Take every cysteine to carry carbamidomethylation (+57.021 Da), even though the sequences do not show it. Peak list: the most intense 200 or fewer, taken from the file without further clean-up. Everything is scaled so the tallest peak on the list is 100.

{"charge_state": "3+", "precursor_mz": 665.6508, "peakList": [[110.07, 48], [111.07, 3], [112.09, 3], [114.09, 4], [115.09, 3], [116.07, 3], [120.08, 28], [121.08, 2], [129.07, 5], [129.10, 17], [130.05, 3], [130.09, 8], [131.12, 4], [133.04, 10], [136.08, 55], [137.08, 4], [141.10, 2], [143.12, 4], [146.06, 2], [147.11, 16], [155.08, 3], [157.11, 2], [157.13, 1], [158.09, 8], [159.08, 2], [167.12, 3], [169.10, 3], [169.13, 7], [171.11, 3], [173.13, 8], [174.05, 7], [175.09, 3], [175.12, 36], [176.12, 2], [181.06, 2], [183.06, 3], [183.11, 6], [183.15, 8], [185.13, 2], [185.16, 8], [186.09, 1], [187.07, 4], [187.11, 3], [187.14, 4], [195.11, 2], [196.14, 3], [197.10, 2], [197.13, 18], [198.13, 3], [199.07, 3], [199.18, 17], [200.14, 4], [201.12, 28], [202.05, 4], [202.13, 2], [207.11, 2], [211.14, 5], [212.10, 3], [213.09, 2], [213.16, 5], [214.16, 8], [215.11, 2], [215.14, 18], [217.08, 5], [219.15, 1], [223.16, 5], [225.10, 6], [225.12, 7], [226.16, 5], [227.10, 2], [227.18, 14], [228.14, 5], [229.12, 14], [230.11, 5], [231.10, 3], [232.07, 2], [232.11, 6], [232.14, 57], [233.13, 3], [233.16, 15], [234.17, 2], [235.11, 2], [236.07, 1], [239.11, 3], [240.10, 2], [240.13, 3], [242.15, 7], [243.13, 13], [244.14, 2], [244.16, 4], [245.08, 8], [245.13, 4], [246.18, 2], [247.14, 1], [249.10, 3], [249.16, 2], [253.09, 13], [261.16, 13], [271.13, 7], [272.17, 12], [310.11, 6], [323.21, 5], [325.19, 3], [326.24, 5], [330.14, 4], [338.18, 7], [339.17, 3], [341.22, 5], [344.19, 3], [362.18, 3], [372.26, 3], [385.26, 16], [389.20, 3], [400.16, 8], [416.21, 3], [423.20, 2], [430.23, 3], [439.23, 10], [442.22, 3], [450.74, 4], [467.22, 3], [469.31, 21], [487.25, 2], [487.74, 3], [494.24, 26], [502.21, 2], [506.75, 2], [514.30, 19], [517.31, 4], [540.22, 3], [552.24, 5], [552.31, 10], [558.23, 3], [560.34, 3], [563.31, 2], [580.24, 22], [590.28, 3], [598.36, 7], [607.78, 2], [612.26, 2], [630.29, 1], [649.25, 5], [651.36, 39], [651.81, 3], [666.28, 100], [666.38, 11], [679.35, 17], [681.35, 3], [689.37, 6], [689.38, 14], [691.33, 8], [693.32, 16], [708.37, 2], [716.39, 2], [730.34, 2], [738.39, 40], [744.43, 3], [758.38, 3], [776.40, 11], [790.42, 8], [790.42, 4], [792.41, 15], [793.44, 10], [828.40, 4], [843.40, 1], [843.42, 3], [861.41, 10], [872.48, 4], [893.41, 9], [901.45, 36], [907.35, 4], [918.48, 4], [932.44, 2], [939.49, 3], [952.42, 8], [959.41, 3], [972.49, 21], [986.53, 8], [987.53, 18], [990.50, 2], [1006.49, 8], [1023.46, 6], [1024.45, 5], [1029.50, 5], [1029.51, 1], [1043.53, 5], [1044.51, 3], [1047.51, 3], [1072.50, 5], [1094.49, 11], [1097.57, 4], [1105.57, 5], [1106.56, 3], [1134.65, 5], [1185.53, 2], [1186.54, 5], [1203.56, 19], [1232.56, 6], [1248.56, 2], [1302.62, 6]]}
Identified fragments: 175.12 [y1+], 272.17 [y2+], 385.26 [y3+], 514.30 [y4+], 651.36 [y5+], 738.39 [y6+], 901.45 [y7+], 972.49 [y8+], 1043.53 [y9+], 1203.56 [y10+], 1302.62 [y11+], 271.13 [b2+], 580.24 [b5+], 693.32 [b6+], 952.42 [b8+], 1023.46 [b9+], 1094.49 [b10+], 157.11 [y1-H2O+], 158.09 [y1-NH3+], 442.22 [y7-H2O++], 1186.54 [y10-NH3+], 114.09 [a1+], 243.13 [a2+], 552.24 [a5+], 310.11 [int(GDH)], 423.20 [int(GDHI)], 467.22 [int(SHEL)], 110.07 [H immonium], 112.09 [R-NH3 immonium], 133.04 [C(cam) immonium], 136.08 [Y immonium], 111.07 [H immonium M+1], 137.08 [Y immonium M+1], 176.12 [y1+ M+1], 244.14 [a2+ M+1]
Proposed sequence: (fo)-IEGDHIVCAAYSHELPR
Conf.: 85%
Modifications: formylation on the N-terminus
Formula: C86H131N25O28S
Theoretical neutral mass: 1993.9316 Da
Mass error: -0.5 ppm
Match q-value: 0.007

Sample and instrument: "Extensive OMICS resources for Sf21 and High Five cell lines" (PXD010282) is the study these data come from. The study covers Spodoptera frugiperda and Trichoplusia ni. Experimental condition: strain: Sf21; material: cells; extract: tryptic peptides, high pH reversed-phase prefractionated; method: MaxQuant Andromeda peak list, HCD FTMS. Enzyme used for proteolysis: trypsin. These are deconvoluted peaks, so an ion of higher charge, the precursor included, can appear at its 1+ m/z.